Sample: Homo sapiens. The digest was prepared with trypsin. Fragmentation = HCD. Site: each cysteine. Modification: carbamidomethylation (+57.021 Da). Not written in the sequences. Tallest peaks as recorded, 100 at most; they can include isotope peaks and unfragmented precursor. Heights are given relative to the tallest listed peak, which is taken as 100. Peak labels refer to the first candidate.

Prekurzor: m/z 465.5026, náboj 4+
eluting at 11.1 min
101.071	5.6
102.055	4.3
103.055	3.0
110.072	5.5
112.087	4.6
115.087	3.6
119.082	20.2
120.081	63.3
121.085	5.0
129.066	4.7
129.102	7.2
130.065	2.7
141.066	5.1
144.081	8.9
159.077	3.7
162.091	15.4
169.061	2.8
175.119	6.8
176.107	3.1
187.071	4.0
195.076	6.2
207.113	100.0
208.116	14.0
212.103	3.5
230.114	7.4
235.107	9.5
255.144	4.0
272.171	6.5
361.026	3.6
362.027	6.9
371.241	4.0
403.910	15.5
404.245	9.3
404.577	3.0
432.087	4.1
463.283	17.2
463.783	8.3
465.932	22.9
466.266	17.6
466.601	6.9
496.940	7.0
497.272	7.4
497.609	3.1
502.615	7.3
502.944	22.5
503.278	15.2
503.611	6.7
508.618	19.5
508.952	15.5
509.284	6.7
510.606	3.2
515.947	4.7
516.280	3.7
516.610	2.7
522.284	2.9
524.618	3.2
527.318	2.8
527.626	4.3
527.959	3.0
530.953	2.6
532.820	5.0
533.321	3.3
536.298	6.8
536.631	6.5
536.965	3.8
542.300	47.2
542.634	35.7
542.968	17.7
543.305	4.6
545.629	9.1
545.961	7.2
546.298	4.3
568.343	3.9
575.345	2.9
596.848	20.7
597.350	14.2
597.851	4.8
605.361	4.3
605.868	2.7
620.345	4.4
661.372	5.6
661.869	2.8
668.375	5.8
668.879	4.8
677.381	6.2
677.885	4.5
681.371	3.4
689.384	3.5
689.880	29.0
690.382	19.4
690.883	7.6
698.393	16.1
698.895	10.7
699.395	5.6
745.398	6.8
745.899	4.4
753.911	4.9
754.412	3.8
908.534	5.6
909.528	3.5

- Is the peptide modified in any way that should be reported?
  No modification to report.

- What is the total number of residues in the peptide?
  Residue count: 17.

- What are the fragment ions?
  175.12 (y1+ +R), 272.17 (y2+ +P), 371.24 (y3+ +V), 463.28 (y8++), 605.36 (y11++ +GAR), 403.91 (y11+++), 698.39 (y13++ +GE), 508.62 (y14+++ +Q), 542.30 (y15+++ +T), 235.11 (b2+ +SF), 255.14 (y2-NH3+), 908.53 (y8-NH3+), 532.82 (y9-NH3++), 568.34 (y10-NH3++), 596.85 (y11-NH3++), 661.37 (y12-NH3++), 689.38 (y13-H2O++), 689.88 (y13-NH3++), 753.91 (y14-NH3++), 207.11 (a2+), 129.07 (internal GA), 159.08 (internal GE-CO), 169.06 (internal GE-H2O), 187.07 (internal GE), 212.10 (internal TQ-H2O), 230.11 (internal TQ), 101.07 (imm(Q)), 102.06 (imm(E)), 112.09 (imm(R-NH3)), 120.08 (imm(F)), 121.09 (imm(F) isotope), 208.12 (a2+ isotope), 404.25 (y11+++ isotope), 404.58 (y11+++ 2nd isotope), 463.78 (y8++ isotope), 508.95 (y14+++ isotope), 509.28 (y14+++ 2nd isotope), 533.32 (y9-NH3++ isotope), 542.63 (y15+++ isotope), 542.97 (y15+++ 2nd isotope), 543.31 (y15+++ 3rd isotope), 597.35 (y11-NH3++ isotope), 597.85 (y11-NH3++ 2nd isotope), 605.87 (y11++ isotope), 661.87 (y12-NH3++ isotope), 690.38 (y13-NH3++ isotope), 690.88 (y13-NH3++ 2nd isotope), 698.90 (y13++ isotope), 699.40 (y13++ 2nd isotope), 754.41 (y14-NH3++ isotope)

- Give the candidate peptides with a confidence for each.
  SFTQGEGARPLSTRVPR
Confidence in the match: very high, 99%

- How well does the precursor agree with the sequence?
  Expected m/z 465.5025; deviation +0.2 ppm.

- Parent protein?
  Matrilin-2 (MATN2, O00339), residues 745 to 761.